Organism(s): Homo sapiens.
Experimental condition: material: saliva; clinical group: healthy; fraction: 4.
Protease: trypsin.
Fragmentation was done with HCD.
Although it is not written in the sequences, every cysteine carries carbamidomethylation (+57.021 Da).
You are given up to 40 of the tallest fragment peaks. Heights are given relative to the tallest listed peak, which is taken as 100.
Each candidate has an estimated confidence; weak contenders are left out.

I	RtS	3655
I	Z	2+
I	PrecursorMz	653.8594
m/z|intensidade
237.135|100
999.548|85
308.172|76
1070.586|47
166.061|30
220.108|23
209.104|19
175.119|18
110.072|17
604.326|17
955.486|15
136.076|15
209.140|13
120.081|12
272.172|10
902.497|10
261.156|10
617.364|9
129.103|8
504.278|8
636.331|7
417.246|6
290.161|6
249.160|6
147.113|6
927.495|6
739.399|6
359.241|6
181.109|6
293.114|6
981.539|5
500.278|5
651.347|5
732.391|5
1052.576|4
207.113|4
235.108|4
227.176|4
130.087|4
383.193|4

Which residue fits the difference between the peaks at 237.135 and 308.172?
Difference 71.037, in line with alanine (A) (residue mass 71.037).

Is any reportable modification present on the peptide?
Yes, deamidation on N7.

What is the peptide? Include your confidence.
1) VHAPGLN(deam)LSGVGGK	high

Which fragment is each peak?
  110.072 imm(H)
  129.103 y1-18
  130.087 y1-17
  147.113 y1
  181.109 internal HA-28
  209.104 internal HA
  209.140 a2
  237.135 b2
  261.156 y3
  290.161 b3-18
  308.172 b3
  383.193 internal PGLN(deam)
  417.246 y5
  500.278 y11^2+
  504.278 y6
  604.326 y13^2+
  617.364 y7
  732.391 y8
  902.497 y10
  981.539 y11-18
  999.548 y11
  1052.576 y12-18
  1070.586 y12

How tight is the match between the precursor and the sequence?
Referenced to the computed m/z of 653.8593, the error is +0.1 ppm.

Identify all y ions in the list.
y1, y3, y5, y6, y7, y8, y10, y11, y12 and y13.

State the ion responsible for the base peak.
m/z 237.135 is assigned as b2, that is, the first 2 residues (VH), charge 1+.

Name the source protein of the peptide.
Neuroblast differentiation-associated protein AHNAK (AHNAK, Q09666), residues 5324 to 5337.